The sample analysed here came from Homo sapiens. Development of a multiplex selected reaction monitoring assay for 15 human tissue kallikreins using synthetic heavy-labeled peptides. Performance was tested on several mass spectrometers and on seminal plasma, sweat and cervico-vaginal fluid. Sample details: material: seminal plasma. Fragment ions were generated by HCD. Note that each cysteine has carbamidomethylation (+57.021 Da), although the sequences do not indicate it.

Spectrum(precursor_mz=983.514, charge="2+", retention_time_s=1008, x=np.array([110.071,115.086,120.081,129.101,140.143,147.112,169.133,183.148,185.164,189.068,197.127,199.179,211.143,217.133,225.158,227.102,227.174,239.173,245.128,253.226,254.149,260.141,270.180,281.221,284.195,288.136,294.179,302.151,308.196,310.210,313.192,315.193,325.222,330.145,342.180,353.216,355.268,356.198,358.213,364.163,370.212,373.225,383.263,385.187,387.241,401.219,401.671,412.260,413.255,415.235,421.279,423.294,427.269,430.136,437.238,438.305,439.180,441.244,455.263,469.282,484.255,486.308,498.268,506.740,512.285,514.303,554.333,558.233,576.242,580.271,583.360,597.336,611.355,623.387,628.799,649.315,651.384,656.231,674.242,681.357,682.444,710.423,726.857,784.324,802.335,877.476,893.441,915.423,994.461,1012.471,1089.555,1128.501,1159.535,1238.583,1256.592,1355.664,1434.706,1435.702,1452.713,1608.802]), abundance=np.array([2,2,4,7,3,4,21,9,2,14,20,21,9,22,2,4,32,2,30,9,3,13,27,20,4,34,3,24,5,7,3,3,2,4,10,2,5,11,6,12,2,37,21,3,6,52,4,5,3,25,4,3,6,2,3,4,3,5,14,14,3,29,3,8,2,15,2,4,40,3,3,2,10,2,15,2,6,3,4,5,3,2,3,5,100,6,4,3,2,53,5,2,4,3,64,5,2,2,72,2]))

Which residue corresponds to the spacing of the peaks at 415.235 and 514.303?
The difference is 99.068, which corresponds to valine (V), residue mass 99.068.

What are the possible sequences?
  ILMGVPVPFPIPEPDGCK 0.99

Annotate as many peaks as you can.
{"120.08": "immonium F", "129.10": "y1-H2O", "147.11": "y1", "169.13": "VP-CO internal", "183.15": "PI-CO internal", "189.07": "MG internal", "197.13": "VP internal", "199.18": "a2", "211.14": "PI internal", "227.10": "PE internal", "227.17": "b2", "245.13": "LM internal", "254.15": "GVP internal", "288.14": "MGV internal", "294.18": "PVP internal", "302.15": "LMG internal", "308.20": "PIP internal", "342.18": "PFP internal", "353.22": "GVPV internal", "358.21": "b3", "364.16": "y3", "385.19": "MGVP internal", "387.24": "a4", "401.22": "LMGV internal", "415.24": "b4", "430.14": "PDGC internal", "437.24": "PIPE internal", "439.18": "PEPD internal", "441.24": "PVPF internal", "455.26": "PFPI internal", "486.31": "a5", "506.74": "y9²⁺", "514.30": "b5", "558.23": "y5-H2O", "576.24": "y5", "580.27": "y10²⁺", "583.36": "a6", "611.36": "b6", "628.80": "y11²⁺", "649.32": "PIPEPD internal", "651.38": "PVPFPI internal", "656.23": "PEPDGC internal", "681.36": "PFPIPE internal", "710.42": "b7", "726.86": "y13²⁺", "784.32": "y7-H2O", "802.34": "y7", "915.42": "y8", "994.46": "y9-H2O", "1012.47": "y9", "1159.54": "y10", "1238.58": "y11-H2O", "1256.59": "y11", "1355.66": "y12", "1434.71": "y13-H2O", "1435.70": "y13-H2O isotope", "1452.71": "y13", "1608.80": "y15"}

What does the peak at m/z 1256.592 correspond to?
Ion: y11. m/z: 1256.592. Corresponds to the last 11 residues (PFPIPEPDGCK), charge 1+.

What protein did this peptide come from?
NPC intracellular cholesterol transporter 2 (NPC2, P61916), residues 77 to 94.